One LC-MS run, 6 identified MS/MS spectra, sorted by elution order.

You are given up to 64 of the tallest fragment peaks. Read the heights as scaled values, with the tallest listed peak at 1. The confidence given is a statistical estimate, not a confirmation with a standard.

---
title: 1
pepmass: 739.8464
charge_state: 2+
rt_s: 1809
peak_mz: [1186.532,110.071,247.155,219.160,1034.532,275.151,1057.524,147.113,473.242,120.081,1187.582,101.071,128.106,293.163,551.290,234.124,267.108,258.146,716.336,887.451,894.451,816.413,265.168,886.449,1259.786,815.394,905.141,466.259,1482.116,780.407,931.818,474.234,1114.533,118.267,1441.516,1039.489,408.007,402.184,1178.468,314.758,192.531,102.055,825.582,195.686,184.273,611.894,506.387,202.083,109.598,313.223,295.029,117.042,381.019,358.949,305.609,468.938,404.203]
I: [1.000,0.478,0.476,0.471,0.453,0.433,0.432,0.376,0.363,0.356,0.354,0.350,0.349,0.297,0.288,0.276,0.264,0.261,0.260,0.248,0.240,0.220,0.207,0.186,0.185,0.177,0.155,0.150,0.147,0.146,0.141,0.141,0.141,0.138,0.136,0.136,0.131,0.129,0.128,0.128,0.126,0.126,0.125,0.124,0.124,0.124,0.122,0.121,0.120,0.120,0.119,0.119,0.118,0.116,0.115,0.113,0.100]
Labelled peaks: y1 +K at 147.113, y4 +FQE at 551.290, y9 at 1186.532, b2 +(ac)-LH at 293.163, y2-H2O at 258.146, y8-H2O at 1039.489, b2-H2O at 275.151, a1 at 128.106, a2 at 265.168, Q immonium at 101.071, E immonium at 102.055, H immonium at 110.071, F immonium at 120.081
First choice: (ac)-LHEYNTQFQEK
Confidence: strong, 85%

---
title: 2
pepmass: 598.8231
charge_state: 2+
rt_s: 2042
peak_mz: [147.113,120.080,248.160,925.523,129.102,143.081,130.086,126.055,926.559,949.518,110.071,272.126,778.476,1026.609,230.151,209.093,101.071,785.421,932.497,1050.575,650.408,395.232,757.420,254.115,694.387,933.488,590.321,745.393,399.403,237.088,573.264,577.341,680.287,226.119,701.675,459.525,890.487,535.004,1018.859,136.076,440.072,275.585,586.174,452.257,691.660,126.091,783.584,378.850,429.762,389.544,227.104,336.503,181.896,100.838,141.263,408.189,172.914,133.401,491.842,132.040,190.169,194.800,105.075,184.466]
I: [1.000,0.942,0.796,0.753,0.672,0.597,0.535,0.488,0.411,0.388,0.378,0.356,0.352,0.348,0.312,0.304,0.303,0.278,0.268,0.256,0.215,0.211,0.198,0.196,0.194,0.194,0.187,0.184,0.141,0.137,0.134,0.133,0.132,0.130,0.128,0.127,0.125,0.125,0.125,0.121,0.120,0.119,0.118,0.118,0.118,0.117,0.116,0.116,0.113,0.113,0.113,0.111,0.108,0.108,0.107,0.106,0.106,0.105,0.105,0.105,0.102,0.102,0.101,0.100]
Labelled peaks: y1 +K at 147.113, y2 +T at 248.160, y3 +F at 395.232, y5 +RV at 650.408, y7 +FQ at 925.523, b2 +(ac)-QT at 272.126, y1-H2O at 129.102, y1-NH3 at 130.086, y2-H2O at 230.151, b2-H2O at 254.115, a1 at 143.081, parent-NH3++ at 590.321, Q immonium at 101.071, F immonium at 120.080
First choice: (ac)-QTFQRVFTK
Confidence: very strong, 99%

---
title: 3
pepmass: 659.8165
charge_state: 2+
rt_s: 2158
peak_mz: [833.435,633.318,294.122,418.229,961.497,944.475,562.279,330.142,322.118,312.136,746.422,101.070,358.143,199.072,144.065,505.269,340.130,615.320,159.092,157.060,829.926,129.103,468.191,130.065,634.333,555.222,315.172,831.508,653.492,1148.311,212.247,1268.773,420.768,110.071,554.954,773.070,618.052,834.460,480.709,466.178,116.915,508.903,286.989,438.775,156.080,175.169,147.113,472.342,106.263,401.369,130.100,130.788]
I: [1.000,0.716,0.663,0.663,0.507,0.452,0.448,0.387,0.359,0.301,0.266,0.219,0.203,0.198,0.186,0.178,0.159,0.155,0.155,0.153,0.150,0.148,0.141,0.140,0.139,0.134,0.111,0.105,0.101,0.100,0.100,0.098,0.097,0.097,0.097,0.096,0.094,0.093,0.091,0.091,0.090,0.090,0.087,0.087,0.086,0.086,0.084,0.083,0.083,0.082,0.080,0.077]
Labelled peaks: y1 +K at 147.113, y4 +PSS at 418.229, y5 +S at 505.269, y6 +G at 562.279, y7 +A at 633.318, y9 +SL at 833.435, y10 +Q at 961.497, b2 +(ac)-EW at 358.143, y1-H2O at 129.103, y10-NH3 at 944.475, b2-H2O at 340.130, b3-H2O at 468.191, b4-H2O at 555.222, a1 at 144.065, a2 at 330.142, Q immonium at 101.070, W immonium at 159.092
First choice: (ac)-EWQSLAGSPSSK
Confidence: very strong, 99%

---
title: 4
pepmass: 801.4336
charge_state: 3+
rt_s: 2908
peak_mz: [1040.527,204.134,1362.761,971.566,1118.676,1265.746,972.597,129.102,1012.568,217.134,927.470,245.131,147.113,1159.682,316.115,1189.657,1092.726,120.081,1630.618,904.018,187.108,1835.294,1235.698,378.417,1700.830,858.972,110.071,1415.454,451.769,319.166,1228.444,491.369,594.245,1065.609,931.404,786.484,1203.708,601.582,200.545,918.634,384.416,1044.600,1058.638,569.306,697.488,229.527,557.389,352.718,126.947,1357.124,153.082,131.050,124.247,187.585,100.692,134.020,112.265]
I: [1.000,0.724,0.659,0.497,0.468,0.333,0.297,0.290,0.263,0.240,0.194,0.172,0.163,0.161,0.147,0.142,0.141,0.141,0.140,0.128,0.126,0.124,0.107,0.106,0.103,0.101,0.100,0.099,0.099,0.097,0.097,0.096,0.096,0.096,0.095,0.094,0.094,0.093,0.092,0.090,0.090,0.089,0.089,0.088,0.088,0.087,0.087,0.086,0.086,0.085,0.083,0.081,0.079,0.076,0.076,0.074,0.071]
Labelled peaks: y1 +K at 147.113, y2 +G at 204.134, y3 +D at 319.166, y7 at 786.484, y9 +GQ at 971.566, y12 +PFF at 1362.761, b9 at 1040.527, y1-H2O at 129.102, b16-H2O++ at 927.470, a2 at 187.108, H immonium at 110.071, F immonium at 120.081
First choice: VDSHFRQGIPFFGQVRLVDGK
Confidence: strong, 90%

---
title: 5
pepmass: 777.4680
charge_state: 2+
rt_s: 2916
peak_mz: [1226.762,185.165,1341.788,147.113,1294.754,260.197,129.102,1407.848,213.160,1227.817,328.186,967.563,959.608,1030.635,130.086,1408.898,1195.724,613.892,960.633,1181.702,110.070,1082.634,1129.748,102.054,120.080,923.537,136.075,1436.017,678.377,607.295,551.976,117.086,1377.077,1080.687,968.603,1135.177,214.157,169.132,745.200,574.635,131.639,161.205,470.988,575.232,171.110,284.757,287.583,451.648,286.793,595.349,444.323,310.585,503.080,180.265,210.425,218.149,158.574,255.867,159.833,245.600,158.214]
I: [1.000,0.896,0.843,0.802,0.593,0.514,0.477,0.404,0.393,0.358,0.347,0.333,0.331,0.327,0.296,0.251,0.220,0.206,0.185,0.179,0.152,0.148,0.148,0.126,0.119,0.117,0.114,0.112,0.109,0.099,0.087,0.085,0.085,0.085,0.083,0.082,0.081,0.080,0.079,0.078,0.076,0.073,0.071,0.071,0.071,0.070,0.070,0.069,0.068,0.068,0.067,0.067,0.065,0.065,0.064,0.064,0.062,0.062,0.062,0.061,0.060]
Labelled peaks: y1 +K at 147.113, y2 +L at 260.197, y4 +AL at 444.323, y8 at 959.608, y9 +A at 1030.635, y11 +PV at 1226.762, y11++ at 613.892, y12 +D at 1341.788, b2 +VI at 213.160, b3 +D at 328.186, b6 +PVA at 595.349, b12 at 1294.754, b13 +L at 1407.848, y1-H2O at 129.102, y1-NH3 at 130.086, a2 at 185.165, Y immonium at 136.075
First choice: VIDPVAPRYVALLK
Confidence: strong, 90%

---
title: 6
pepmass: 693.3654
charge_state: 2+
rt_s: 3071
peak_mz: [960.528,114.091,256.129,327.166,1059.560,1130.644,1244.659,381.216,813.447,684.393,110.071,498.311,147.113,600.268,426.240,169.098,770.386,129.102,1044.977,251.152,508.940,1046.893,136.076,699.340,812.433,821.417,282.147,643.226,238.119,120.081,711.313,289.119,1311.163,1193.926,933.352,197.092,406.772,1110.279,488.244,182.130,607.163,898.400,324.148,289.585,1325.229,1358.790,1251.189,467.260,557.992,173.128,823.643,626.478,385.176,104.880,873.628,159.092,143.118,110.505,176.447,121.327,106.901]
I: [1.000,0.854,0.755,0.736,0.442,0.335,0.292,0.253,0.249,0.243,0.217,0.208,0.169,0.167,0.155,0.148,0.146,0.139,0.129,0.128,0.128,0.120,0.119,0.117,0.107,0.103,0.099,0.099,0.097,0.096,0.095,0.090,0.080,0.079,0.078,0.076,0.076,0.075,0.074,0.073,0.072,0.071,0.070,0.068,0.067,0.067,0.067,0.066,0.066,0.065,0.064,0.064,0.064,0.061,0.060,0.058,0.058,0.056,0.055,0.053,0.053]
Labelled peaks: y1 +K at 147.113, y4 +HIT at 498.311, y5 +W at 684.393, y6 +E at 813.447, y8 +VF at 1059.560, y10 +NA at 1244.659, b2 +(ac)-VN at 256.129, b3 +A at 327.166, b4 +V at 426.240, y1-H2O at 129.102, b2-H2O at 238.119, a1 at 114.091, int HI at 251.152, int WH at 324.148, H immonium at 110.071, F immonium at 120.081, W immonium at 159.092
First choice: (ac)-VNAVFEWHITK
Confidence: very strong, 99%

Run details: The sample is from Homo sapiens. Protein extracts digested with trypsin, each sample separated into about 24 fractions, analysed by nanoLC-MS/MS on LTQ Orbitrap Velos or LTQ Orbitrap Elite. Digestion protease: trypsin. Fragmentation was done with HCD.